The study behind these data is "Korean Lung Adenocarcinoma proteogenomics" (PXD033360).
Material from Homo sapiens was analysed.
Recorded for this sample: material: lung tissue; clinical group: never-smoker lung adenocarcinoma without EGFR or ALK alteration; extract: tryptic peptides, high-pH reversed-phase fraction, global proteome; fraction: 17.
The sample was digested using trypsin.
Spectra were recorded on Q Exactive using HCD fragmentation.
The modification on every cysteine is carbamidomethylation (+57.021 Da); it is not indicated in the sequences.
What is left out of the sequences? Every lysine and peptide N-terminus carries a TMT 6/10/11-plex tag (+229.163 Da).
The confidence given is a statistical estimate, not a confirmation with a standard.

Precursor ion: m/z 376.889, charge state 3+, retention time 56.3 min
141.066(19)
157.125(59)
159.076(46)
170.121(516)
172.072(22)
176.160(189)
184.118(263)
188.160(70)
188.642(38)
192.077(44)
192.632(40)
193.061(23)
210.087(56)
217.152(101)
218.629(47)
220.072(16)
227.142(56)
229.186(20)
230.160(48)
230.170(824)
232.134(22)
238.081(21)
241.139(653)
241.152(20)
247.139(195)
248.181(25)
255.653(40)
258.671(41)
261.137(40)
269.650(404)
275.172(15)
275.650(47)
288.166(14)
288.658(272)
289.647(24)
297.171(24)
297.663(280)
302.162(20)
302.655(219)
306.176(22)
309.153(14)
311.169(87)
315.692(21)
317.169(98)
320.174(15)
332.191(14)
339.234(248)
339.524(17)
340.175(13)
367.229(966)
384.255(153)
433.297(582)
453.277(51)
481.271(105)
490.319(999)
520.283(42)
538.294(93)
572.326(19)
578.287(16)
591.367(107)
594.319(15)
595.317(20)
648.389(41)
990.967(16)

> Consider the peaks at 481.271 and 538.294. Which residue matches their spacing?
The step is 57.023; glycine (G) has residue mass 57.021 and matches it.

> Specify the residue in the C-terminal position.
Lysine, written K.

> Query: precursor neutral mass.
Computed: 1127.645 Da. Method: (m/z − 1.00728) × 3.

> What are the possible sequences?
- HNGTGGK [0.99]

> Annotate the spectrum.
141.066 internal-GT-H2O | 159.076 internal-GT | 172.072 internal-NG | 184.118 b1(2+) | 188.642 y1(2+) | 217.152 y2(2+) | 230.170 intact tag | 232.134 b2-H2O(2+) | 241.139 b2(2+) | 261.137 b3-NH3(2+) | 269.650 b3(2+) | 311.169 b4-H2O(2+) | 315.692 y5-H2O(2+) | 320.174 b4(2+) | 339.234 a1 | 340.175 b5-NH3(2+) | 367.229 b1 | 433.297 y2 | 453.277 a2 | 481.271 b2 | 490.319 y3 | 520.283 b3-H2O | 538.294 b3 | 591.367 y4 | 648.389 y5

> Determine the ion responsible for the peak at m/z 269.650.
The ion b3(2+) gives the peak at m/z 269.650; it corresponds to the first 3 residues (HNG), charge 2+.

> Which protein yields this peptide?
Peptidyl-prolyl cis-trans isomerase F, mitochondrial (PPIF, P30405), residues 112 to 118; it is shared, with other genes numbering 2.

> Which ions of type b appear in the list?
b1, b2, b3 and b4.

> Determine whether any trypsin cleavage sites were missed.
Missed cleavages: none.